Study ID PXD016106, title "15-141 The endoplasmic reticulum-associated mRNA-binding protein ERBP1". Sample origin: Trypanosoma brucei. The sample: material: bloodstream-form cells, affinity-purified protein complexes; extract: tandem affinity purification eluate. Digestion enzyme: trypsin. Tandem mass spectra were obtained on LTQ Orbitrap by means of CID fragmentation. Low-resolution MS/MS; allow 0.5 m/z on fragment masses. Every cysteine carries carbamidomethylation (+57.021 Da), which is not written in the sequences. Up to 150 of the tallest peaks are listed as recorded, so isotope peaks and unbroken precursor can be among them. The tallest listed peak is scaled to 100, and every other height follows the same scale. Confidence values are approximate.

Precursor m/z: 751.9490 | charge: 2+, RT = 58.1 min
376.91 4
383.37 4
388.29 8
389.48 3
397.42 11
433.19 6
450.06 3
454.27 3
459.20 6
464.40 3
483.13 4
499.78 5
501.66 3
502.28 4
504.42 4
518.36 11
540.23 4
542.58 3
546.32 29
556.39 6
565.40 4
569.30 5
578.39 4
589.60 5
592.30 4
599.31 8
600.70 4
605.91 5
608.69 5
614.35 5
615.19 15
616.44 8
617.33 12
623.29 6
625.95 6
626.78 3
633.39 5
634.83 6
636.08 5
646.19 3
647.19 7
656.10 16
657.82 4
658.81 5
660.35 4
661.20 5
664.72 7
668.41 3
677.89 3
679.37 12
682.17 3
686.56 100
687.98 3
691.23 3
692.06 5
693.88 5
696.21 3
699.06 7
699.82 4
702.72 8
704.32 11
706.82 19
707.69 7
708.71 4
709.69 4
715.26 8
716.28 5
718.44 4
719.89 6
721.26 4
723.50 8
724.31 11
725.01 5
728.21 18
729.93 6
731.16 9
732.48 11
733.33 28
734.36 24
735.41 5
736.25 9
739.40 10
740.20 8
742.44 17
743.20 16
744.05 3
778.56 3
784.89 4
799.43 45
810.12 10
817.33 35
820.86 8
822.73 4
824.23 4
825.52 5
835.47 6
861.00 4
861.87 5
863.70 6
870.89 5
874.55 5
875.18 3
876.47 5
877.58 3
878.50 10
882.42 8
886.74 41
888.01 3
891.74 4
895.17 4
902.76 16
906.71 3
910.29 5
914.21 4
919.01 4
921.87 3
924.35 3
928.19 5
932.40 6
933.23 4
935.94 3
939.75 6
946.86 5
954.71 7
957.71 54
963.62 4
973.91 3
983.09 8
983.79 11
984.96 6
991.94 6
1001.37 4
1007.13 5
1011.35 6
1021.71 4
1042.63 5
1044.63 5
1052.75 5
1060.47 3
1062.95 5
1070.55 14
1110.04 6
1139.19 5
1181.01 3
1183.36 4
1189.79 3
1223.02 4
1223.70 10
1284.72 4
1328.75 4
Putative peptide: YGVLIASIPTLLSR
Probability: 0.99
Elemental formula: C70H119N17O19
Monoisotopic mass: 1501.8868 Da
Error: -2.2 ppm
Bond coverage: 6 of 13
Source protein: Cleavage and polyadenylation specificity factor subunit 5 (Tb07.27M11.990, Q57WN8)
Residues: 280-293
Neutral mass: 1501.883 Da
Assignments: 686.56 = y6 | 799.43 = y7 | 886.74 = y8 | 957.71 = y9 | 1070.55 = y10 | 433.19 = b4 | 546.32 = b5 | 617.33 = b6 | 704.32 = b7 | 817.33 = b8 | 1328.75 = b13 | 599.31 = b6-18 | 1223.70 = b12-18 | 518.36 = a5